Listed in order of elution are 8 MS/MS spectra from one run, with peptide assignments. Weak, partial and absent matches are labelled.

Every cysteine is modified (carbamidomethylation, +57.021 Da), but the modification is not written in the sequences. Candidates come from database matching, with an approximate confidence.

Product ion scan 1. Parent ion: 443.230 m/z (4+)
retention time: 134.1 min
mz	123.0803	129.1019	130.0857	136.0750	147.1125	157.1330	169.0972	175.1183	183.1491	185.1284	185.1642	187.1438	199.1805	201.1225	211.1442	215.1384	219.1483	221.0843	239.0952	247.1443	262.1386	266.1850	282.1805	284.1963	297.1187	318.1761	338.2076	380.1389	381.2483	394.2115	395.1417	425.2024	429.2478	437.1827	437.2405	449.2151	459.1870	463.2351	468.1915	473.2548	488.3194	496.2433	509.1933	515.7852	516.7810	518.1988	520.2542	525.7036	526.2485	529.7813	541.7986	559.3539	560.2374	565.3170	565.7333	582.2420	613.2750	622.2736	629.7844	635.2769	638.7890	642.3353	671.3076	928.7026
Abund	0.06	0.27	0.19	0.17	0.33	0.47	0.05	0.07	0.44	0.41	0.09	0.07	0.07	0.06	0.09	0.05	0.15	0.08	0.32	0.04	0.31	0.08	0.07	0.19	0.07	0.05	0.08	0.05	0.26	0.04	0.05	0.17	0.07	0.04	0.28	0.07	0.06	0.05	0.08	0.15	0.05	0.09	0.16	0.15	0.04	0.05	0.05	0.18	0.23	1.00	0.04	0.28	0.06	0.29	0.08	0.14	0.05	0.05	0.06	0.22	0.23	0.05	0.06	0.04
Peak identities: 129.1019 y1-H2O, 130.0857 y1-NH3, 136.0750 imm(Y), 147.1125 y1, 157.1330 a2, 185.1284 b2, 262.1386 y2, 266.1850 b3-H2O, 284.1963 b3, 381.2483 b4, 425.2024 y3, 449.2151 y8++, 525.7036 y9++, 526.2485 y4, 582.2420 y10++, 613.2750 y5, 629.7844 y11-H2O++, 638.7890 y11++
Ranking: {"AIVPILLDANVSTYDK with a calcium ion in place of two protons (+37.947 Da); the site is not settled": 0.90}
Measured neutral mass: 1768.891 Da

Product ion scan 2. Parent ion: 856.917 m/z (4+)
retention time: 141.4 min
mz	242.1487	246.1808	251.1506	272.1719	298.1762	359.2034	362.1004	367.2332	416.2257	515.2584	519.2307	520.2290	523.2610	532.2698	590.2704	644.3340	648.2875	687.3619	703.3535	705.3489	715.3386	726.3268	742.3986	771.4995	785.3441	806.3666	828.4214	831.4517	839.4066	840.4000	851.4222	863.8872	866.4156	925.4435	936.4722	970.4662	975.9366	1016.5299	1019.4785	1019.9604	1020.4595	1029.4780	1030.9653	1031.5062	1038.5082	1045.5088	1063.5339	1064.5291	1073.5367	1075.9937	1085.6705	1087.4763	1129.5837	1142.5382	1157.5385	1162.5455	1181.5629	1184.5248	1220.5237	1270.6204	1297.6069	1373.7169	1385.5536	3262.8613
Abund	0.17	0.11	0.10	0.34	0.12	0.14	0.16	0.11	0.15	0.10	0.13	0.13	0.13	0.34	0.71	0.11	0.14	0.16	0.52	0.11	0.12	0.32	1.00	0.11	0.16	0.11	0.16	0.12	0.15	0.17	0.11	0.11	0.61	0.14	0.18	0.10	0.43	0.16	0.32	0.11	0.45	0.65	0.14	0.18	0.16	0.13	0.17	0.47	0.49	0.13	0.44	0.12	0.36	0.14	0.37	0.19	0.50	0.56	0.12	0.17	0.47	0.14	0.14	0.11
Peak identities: 416.2257 b8++, 520.2290 y4, 523.2610 b10-H2O++, 532.2698 b10++, 648.2875 y5, 785.3441 y6, 806.3666 y13++, 831.4517 b8, 975.9366 y16++, 1063.5339 b10, 1064.5291 b10 M+1, 1075.9937 y18++, 1385.5536 y11
Ranking: {"VSIHSLGHMTPILSPQNLLSCDTHHQQGCR via the M+1 peak": 0.45, "VSIHSLGHMTPILSPQN(deam)LLSCDTHHQQGCR": 0.20}
Measured neutral mass: 3423.639 Da (M+1 peak)

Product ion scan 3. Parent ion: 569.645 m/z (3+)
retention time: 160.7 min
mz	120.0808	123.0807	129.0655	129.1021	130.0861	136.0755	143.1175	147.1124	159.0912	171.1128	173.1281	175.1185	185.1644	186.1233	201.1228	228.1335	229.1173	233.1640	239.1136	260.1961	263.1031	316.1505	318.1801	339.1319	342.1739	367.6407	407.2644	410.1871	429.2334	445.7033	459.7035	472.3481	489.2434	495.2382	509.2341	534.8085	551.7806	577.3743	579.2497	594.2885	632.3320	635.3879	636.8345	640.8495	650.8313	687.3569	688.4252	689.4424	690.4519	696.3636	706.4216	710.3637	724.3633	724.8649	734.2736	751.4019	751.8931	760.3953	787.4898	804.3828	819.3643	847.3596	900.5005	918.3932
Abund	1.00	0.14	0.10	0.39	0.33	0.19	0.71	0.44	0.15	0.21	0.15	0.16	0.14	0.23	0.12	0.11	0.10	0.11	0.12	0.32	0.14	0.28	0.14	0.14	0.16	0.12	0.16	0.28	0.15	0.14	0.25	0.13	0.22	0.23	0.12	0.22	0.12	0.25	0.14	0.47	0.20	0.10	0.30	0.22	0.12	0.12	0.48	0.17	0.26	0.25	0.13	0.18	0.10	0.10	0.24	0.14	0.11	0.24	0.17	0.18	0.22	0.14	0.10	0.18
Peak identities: 120.0808 imm(F), 129.1021 y1-H2O, 130.0861 y1-NH3, 143.1175 a2, 147.1124 y1, 171.1128 b2, 260.1961 y2, 318.1801 internal GIF, 407.2644 y3, 577.3743 y5, 632.3320 y12-NH3++, 640.8495 y12++, 690.4519 y6, 696.3636 y13-NH3++, 734.2736 b7, 760.3953 y14-NH3++, 847.3596 b8, 918.3932 b9
Ranking: {"AVQQPDGLAVLGIFLK + a potassium ion in place of a proton (+37.956 Da) (site open)": 0.90}
Measured neutral mass: 1705.913 Da

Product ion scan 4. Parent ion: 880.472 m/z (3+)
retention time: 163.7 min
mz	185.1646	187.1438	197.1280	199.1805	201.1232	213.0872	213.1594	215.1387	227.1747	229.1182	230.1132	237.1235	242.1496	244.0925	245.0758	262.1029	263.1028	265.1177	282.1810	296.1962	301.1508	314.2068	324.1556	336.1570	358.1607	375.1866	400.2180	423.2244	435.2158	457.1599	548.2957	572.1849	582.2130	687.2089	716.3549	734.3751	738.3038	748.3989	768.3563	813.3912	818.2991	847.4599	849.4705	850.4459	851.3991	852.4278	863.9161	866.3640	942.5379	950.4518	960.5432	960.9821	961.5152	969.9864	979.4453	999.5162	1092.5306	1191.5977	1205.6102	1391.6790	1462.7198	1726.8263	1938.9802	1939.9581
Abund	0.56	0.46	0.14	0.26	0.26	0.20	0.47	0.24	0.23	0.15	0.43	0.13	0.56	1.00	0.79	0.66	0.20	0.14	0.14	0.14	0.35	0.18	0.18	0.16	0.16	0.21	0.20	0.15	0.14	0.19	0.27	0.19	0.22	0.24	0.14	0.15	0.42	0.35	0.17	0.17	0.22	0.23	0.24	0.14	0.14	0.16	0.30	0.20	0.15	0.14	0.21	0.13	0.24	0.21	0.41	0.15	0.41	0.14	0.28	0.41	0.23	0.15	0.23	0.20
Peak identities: 185.1646 a2, 213.1594 b2, 244.0925 y2-H2O, 245.0758 y2-NH3, 262.1029 y2, 296.1962 b3-H2O, 314.2068 b3, 336.1570 internal TYA, 358.1607 y3-NH3, 375.1866 y3, 716.3549 b7-H2O, 734.3751 b7, 847.4599 b8, 960.5432 b9, 960.9821 b18-H2O++, 969.9864 b18++, 1938.9802 b18
Ranking: {"IVTYAGELLLQGVHDDVDIVLLQD via the M+1 peak": 0.90}
Explained intensity: 34%
Measured neutral mass: 2638.394 Da (M+1 peak)

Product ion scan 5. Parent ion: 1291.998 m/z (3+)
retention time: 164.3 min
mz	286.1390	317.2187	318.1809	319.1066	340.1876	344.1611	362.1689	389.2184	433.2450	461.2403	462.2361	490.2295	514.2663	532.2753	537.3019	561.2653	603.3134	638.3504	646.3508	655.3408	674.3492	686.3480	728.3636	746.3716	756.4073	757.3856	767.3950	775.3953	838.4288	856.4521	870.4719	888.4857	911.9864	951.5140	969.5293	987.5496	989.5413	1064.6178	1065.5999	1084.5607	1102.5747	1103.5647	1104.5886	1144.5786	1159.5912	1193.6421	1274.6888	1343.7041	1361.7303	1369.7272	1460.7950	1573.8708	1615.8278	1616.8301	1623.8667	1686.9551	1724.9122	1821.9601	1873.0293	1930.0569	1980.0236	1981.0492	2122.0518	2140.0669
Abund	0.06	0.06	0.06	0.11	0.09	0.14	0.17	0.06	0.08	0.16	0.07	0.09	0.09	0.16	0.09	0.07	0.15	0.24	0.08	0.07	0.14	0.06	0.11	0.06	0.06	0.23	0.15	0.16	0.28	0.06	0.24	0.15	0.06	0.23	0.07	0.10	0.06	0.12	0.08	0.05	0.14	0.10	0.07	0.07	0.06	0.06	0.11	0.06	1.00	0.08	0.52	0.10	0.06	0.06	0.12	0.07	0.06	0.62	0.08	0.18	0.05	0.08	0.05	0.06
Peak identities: 286.1390 b3, 317.2187 y3, 318.1809 internal FGL, 319.1066 internal CGT, 340.1876 internal PEI, 344.1611 internal PTY-H2O, 362.1689 internal PTY, 389.2184 internal FGLA, 461.2403 internal PTYV, 462.2361 a5, 490.2295 b5, 532.2753 internal PTYVA, 537.3019 y5, 603.3134 b6, 638.3504 y6, 646.3508 a7, 674.3492 b7, 757.3856 b8-H2O, 767.3950 y7, 775.3953 b8, 838.4288 y8, 870.4719 b9-H2O, 888.4857 b9, 951.5140 y9, 969.5293 b10-H2O, 987.5496 b10, 1084.5607 b11-H2O, 1102.5747 b11, 1159.5912 b12, 1193.6421 y11, 1343.7041 y13-H2O, 1361.7303 y13, 1369.7272 b14, 1460.7950 y14, 1615.8278 b16-H2O, 1616.8301 b16-H2O M+1, 1623.8667 y15, 1724.9122 y16, 1821.9601 y17, 1980.0236 y19, 2122.0518 y20-H2O, 2140.0669 y20
Ranking: {"LGDFGLATIVDGPLYTVCGTPTYVAPEIIAETGYGLK via the M+2 peak": 0.99}
Explained intensity: 78%
Measured neutral mass: 3872.972 Da (M+2 peak)

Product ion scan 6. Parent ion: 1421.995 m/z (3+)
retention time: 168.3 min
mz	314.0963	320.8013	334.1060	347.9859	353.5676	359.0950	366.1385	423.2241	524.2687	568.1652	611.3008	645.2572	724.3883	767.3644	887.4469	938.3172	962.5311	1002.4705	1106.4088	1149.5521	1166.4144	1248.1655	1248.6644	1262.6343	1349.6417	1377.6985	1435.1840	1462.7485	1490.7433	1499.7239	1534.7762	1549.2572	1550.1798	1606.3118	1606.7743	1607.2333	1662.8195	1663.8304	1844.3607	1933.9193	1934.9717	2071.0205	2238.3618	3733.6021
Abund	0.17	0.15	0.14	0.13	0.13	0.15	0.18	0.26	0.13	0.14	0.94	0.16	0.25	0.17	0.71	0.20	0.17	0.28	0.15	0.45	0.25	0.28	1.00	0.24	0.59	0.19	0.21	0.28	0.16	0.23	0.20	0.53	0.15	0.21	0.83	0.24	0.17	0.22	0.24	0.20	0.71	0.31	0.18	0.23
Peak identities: 334.1060 internal MSD, 423.2241 y3, 524.2687 y4, 611.3008 y5, 645.2572 b6-H2O, 724.3883 y6, 887.4469 y7, 938.3172 b8, 1002.4705 y8, 1149.5521 y9, 1166.4144 b10, 1248.1655 y22++, 1248.6644 y22++ M+1, 1262.6343 y10, 1349.6417 y11, 1462.7485 y12, 1490.7433 y26-NH3++, 1606.3118 y28++, 1662.8195 y14, 1663.8304 y14 M+1, 2071.0205 y18
Ranking: {"LMSDESCDLDVEDEEPLTLHGTLEALSLFDYISTFEK via the M+2 peak": 0.90}
Explained intensity: 56%
Measured neutral mass: 4262.963 Da (M+2 peak)

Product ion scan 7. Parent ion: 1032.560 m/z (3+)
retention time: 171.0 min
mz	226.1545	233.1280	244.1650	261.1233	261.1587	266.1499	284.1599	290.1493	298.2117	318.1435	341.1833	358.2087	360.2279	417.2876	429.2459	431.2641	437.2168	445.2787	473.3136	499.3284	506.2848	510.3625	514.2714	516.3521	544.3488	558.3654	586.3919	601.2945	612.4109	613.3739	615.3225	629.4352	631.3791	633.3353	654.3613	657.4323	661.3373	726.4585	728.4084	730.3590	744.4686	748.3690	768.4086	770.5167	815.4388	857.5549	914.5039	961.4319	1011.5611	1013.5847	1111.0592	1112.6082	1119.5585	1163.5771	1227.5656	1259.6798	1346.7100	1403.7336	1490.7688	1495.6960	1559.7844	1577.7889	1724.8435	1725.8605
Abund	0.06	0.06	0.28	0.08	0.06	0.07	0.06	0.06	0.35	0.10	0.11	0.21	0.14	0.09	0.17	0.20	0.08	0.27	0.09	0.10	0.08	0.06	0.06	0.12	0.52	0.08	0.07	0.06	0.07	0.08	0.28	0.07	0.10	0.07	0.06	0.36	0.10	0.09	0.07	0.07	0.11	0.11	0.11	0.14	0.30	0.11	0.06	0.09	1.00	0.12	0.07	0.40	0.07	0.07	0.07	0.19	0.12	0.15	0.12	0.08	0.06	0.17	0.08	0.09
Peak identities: 226.1545 y2-H2O, 233.1280 internal PY-CO, 244.1650 y2, 261.1233 internal PY, 261.1587 internal LF, 266.1499 internal SPV-H2O, 284.1599 internal SPV, 298.2117 b3, 318.1435 internal GPY, 341.1833 y3-NH3, 358.2087 y3, 360.2279 internal LFV, 417.2876 a4, 429.2459 y4, 445.2787 b4, 473.3136 internal LLFV, 506.2848 y9++, 516.3521 a5, 544.3488 b5, 615.3225 y5, 629.4352 a6, 654.3613 internal PVSLWA, 657.4323 b6, 661.3373 internal PVGPYF, 728.4084 y6, 770.5167 b7, 815.4388 y7, 857.5549 b8, 914.5039 y8, 1011.5611 y9, 1111.0592 y21-NH3++, 1112.6082 y10, 1119.5585 y21++, 1259.6798 y11, 1346.7100 y12, 1403.7336 y13, 1490.7688 y14, 1559.7844 y15-H2O, 1577.7889 y15
Ranking: {"ALLFVILSPVGPYFSSGSFTPVSLWANPK via the M+1 peak": 0.99}
Explained intensity: 76%
Measured neutral mass: 3094.658 Da (M+1 peak)

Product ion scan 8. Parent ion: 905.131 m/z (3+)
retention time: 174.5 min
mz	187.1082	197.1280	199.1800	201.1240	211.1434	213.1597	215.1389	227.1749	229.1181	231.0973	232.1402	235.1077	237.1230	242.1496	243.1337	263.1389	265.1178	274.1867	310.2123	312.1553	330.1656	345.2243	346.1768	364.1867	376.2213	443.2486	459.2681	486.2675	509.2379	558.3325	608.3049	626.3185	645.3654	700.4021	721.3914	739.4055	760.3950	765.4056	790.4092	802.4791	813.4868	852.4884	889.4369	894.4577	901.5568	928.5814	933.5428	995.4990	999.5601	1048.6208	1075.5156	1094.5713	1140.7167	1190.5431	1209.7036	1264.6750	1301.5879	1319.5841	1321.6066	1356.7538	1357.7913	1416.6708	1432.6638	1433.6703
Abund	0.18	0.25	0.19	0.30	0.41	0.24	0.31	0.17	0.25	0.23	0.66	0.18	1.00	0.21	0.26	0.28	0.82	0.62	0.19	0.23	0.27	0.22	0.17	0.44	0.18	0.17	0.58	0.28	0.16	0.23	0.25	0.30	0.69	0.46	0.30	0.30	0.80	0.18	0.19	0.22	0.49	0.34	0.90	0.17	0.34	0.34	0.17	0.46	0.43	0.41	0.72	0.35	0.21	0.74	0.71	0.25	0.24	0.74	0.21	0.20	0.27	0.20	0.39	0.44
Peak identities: 187.1082 internal SV, 199.1800 internal LI-CO, 201.1240 internal VT, 213.1597 internal VL, 215.1389 internal LE-CO, 227.1749 internal LI, 229.1181 internal EV, 231.0973 internal TE, 232.1402 y2, 237.1230 a2, 243.1337 internal LE, 263.1389 internal YV, 265.1178 b2, 312.1553 internal VTE-H2O, 330.1656 internal VTE, 345.2243 y3, 346.1768 b3-H2O, 364.1867 b3, 376.2213 internal YVL, 443.2486 internal IVTE, 459.2681 y4, 509.2379 b4-H2O, 558.3325 y5, 608.3049 b5-H2O, 626.3185 b5, 645.3654 y6, 721.3914 b6-H2O, 739.4055 b6, 760.3950 y7, 852.4884 b7, 889.4369 y8, 933.5428 b8-H2O, 1075.5156 y9, 1190.5431 y10, 1319.5841 y11, 1432.6638 y12, 1433.6703 y12 M+1
Ranking: {"TYVYVLIVTEVLEDWEDSVNIGR via the M+1 peak": 0.99}
Explained intensity: 63%
Measured neutral mass: 2712.371 Da (M+1 peak)

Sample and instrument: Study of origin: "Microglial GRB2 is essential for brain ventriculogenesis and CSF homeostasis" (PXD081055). Derived from Mus musculus. Experimental condition: material: whole brain; genotype: wild type (Grb2 fl/fl control). Protease for the digest: trypsin. Acquisition: HCD on Q Exactive Plus.